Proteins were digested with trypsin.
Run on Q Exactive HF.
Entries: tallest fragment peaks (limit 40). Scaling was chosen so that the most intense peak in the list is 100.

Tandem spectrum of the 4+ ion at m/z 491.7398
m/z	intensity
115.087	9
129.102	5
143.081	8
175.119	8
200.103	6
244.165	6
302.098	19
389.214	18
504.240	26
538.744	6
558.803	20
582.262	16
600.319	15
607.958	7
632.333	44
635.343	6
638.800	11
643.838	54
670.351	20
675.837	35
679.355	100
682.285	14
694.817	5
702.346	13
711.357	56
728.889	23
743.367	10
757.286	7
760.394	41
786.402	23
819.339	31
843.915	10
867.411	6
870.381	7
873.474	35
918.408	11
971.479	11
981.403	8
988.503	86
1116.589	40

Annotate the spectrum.
ion	m/z
a2	115.087
b2	143.081
y1	175.119
int(ADD)	302.098
y3	389.214
y4	504.240
y9²⁺	558.803
y16³⁺	607.958
y5	632.333
y11-CH4SO²⁺	643.838
y11²⁺	675.837
y12-CH4SO²⁺	679.355
y12-H2O²⁺	702.346
y12²⁺	711.357
y6-NH3	743.367
y6	760.394
y15-NH3²⁺	867.411
y7	873.474
y8-NH3	971.479
y8	988.503
y9	1116.589

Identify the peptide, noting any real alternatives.
AAADDVASM(ox)KDIQKDVDR
Reliability: very high

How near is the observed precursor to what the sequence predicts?
Error in ppm: -0.8 (calculated m/z 491.7402).

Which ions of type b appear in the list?
b2.

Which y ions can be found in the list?
y1, y3, y4, y5, y6, y7, y8, y9, y11, y12 and y16.